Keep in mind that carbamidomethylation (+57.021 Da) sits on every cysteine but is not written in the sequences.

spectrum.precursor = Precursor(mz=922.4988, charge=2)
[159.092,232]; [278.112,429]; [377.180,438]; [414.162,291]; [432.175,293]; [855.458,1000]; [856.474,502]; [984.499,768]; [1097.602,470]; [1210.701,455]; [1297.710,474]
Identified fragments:
278.112 → internal-YN
377.180 → b3
855.458 → y8
984.499 → y9
1097.602 → y10
1210.701 → y11
1297.710 → y12
Interpretation: VYNVASLIEPNGIEVAR (strong, 90%)
Elemental formula: C82H134N22O26
Calculated mass: 1842.9840 Da
Intensity explained: 75%
Bond coverage: 6 of 16
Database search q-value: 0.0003
Measured neutral mass: 1842.983 Da
Residues whose order the peaks leave open: V1-N3, V4-A5, P10-R17

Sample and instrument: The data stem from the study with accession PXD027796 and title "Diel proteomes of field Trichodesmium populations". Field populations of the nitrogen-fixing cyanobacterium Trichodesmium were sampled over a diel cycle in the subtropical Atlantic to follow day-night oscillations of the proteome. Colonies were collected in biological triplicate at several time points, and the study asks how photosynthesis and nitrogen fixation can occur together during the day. Conditions of this sample: organism: Trichodesmium; material: colonies of mixed morphology; setting: open ocean surface, subtropical Atlantic; extract: SDS protein extract, tryptic digest. Protein cleavage by trypsin. Measurements were performed with Q Exactive HF as the instrument.